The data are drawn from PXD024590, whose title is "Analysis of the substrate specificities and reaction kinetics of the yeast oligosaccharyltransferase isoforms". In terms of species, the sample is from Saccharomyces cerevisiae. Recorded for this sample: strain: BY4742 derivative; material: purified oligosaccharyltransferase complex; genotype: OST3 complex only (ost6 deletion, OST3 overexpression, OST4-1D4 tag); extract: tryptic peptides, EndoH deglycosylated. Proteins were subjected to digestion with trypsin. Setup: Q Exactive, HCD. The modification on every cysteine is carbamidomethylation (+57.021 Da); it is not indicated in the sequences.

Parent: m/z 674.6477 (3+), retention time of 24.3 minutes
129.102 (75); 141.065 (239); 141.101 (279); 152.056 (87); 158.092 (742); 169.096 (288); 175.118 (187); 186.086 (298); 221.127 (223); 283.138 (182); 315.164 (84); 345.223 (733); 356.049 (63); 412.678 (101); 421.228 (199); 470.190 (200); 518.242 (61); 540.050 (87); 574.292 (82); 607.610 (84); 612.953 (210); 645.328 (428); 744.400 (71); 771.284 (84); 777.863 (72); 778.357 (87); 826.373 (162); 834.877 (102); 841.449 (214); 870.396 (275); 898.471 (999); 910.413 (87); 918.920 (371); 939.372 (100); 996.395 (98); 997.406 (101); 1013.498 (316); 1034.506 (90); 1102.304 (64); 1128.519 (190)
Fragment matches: y1 +R (175.118); y3 +GL (345.223); y5 +ND (574.292); y6 +A (645.328); y7 +V (744.400); y8 +P (841.449); y8^2+ (421.228); y9 +G (898.471); y10 +N(deam) (1013.498); y11 +D (1128.519); y15^2+ (777.863); y16^2+ +N (834.877); y17^2+ +A (870.396); y18^2+ +P (918.920); y18^3+ (612.953); b2 +NA (186.086); b3 +P (283.138); y16-17^2+ (826.373); y18-17^2+ (910.413); a2 (158.092); int AP-28 (141.101); int AP (169.096)
Hits:
- NAPANSTTHDN(deam)GPVANDGLR (confidence 99%)
Chemical formula: C81H128N28O33; Explained intensity: 77%; Backbone bonds with an ion: 13 of 19; Organism: Saccharomyces cerevisiae